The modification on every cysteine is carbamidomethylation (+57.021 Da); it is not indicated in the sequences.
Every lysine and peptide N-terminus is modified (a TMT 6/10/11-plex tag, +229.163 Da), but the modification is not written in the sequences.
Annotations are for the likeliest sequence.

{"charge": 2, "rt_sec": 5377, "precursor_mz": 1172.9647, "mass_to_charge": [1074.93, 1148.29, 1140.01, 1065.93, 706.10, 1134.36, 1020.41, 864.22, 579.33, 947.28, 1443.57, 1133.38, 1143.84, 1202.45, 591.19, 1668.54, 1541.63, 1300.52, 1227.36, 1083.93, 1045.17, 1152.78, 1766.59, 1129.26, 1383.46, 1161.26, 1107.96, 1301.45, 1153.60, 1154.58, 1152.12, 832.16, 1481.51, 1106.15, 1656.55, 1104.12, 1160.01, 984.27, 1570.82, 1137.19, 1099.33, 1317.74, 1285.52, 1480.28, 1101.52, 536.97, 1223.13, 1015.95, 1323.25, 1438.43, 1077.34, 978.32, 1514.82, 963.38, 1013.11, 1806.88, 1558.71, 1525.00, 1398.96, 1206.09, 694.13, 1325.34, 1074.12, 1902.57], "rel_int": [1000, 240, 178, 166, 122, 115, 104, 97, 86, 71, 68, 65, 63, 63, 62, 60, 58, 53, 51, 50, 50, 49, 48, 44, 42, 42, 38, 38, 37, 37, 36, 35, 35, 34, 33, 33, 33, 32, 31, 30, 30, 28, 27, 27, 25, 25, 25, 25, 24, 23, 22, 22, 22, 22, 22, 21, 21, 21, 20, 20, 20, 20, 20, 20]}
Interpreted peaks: 579.33 (y4) | 694.13 (y5) | 864.22 (y7) | 963.38 (y8) | 1020.41 (y9) | 1133.38 (y10) | 1300.52 (y11) | 591.19 (b3) | 706.10 (b4) | 1045.17 (b7) | 1325.34 (b9) | 1481.51 (b11) | 1766.59 (b14) | 1202.45 (y11-H3PO4) | 1317.74 (y12-H3PO4) | 1541.63 (y14-H3PO4) | 1656.55 (y15-H3PO4) | 1902.57 (y17-H3PO4) | 832.16 (b6-H3PO4) | 947.28 (b7-H3PO4) | 1227.36 (b9-H3PO4) | 1383.46 (b11-H3PO4) | 1668.54 (b14-H3PO4) | 1301.45 (y11 isotope)
Candidate: DMDDGS(+79.97)DS(+79.97)LGVGLDQEFR (0.99)
Mods: phosphorylation on S6 and phosphorylation on S8
Theoretical neutral mass: 2343.9170 Da
Precursor error: -0.9 ppm
Matched intensity: 31%
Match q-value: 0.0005
Precursor neutral mass: 2343.915 Da
Residues whose order the peaks leave open: D1-D3, G5-D7, G12-L13, Q15-R18

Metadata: The sample comes from Homo sapiens. Recorded for this sample: strain: HEK293T; material: cells; extract: phosphopeptide enrichment (Fe-NTA); fraction: 2. Proteins were subjected to digestion with trypsin. Acquisition: CID on Orbitrap Fusion Lumos. Fragment masses are of low resolution, good to about 0.5 m/z.